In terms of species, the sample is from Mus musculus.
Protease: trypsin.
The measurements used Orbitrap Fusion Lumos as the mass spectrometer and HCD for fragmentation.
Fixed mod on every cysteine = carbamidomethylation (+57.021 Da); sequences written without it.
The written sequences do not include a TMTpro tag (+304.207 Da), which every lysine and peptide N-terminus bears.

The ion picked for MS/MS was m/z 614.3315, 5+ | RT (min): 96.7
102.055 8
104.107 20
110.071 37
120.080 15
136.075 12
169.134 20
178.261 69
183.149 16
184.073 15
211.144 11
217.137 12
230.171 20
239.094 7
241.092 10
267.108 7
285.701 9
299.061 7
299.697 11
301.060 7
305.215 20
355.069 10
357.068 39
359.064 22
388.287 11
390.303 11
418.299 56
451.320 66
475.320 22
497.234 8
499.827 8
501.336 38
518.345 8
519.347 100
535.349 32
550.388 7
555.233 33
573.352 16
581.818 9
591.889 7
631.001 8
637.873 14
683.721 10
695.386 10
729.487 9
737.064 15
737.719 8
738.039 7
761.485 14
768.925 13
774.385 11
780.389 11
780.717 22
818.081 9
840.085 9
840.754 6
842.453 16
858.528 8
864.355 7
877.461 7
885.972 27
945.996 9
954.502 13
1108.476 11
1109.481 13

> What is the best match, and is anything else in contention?
LTPLEACAHSFFDELRDPNVK (0.99)

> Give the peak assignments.
102.055: imm E
110.071: imm H
120.080: imm F
183.149: int PL-CO
211.144: int PL
305.215: intact tag
390.303: a(1)+
418.299: b(1)+
451.320: y(1)+
501.336: b(2)-H2O+
519.347: b(2)+
550.388: y(2)+
573.352: y(7)++
637.873: y(8)++
695.386: y(9)++
729.487: b(4)+
761.485: y(4)+
768.925: y(10)++
780.389: y(17)+++
780.717: y(17)+++ iso1
818.081: y(18)+++
840.085: b(19)+++
842.453: y(11)++
858.528: b(5)+
877.461: y(12)-NH3++
885.972: y(12)++
945.996: y(13)-NH3++
954.502: y(13)++

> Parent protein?
Glycogen synthase kinase-3 beta (Gsk3b, Q9WV60), residues 329 to 349.

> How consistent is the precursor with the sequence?
Since the calculated m/z is 614.3292, the error works out to +3.8 ppm.

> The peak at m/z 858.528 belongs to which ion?
Peak at m/z 858.528, assigned b(5)+: the first 5 residues (LTPLE), charge 1+.

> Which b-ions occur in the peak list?
b1, b2, b4, b5 and b19.